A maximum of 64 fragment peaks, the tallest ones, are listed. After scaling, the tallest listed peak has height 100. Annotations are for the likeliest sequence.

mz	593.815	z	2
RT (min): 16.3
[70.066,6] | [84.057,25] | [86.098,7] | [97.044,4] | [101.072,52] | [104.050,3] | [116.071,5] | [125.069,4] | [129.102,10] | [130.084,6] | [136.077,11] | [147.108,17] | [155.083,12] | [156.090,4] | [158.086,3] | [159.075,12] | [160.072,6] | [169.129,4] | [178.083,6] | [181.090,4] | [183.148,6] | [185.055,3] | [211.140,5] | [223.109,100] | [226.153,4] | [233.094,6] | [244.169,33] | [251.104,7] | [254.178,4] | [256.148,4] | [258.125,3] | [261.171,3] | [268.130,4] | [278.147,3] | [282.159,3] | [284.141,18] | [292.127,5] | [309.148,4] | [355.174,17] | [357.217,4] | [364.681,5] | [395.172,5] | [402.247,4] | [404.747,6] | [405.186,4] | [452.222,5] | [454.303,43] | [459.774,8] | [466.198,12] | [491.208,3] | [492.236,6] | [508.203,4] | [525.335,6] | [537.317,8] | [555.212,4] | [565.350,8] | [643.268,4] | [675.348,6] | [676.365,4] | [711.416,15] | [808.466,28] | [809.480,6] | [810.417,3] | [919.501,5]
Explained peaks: 147.108 [y1+ +K] | 244.169 [y2+ +P] | 454.303 [y4+ +PL] | 525.335 [y5+ +A] | 711.416 [y6+ +W] | 808.466 [y7+ +P] | 404.747 [y7++] | 251.104 [b2+ +SY] | 129.102 [y1-H2O+] | 130.084 [y1-NH3+] | 226.153 [y2-H2O+] | 919.501 [y8-NH3+] | 233.094 [b2-H2O+] | 223.109 [a2+] | 183.148 [internal PL-CO] | 211.140 [internal PL] | 256.148 [internal PW-CO] | 258.125 [internal WA] | 284.141 [internal PW] | 292.127 [internal YQ] | 355.174 [internal PWA] | 452.222 [internal PWAP] | 70.066 [Imm-P] | 86.098 [Imm-L/I] | 101.072 [Imm-Q] | 136.077 [Imm-Y] | 809.480 [y7+ iso1]
Rank 1: SYQPWAPLPK, 99%
Monoisotopic mass: 1185.6182 Da
Bonds covered: 7 of 9
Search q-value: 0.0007
Protein: Phosphatidylinositol 4-kinase type 2 (LOC725812, A0A7M7IJZ0)
Location: 820-829
Observed mass: 1185.615 Da
Cleavage: one end was not made by the enzyme

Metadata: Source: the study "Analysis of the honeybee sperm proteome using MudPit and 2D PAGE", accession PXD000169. Sample from Apis mellifera. Experimental condition: material: sperm; time: adult male, 2-3 weeks after emergence; method: MudPIT, strong cation exchange then C18, Agilent QTOF. The proteins had been digested by trypsin.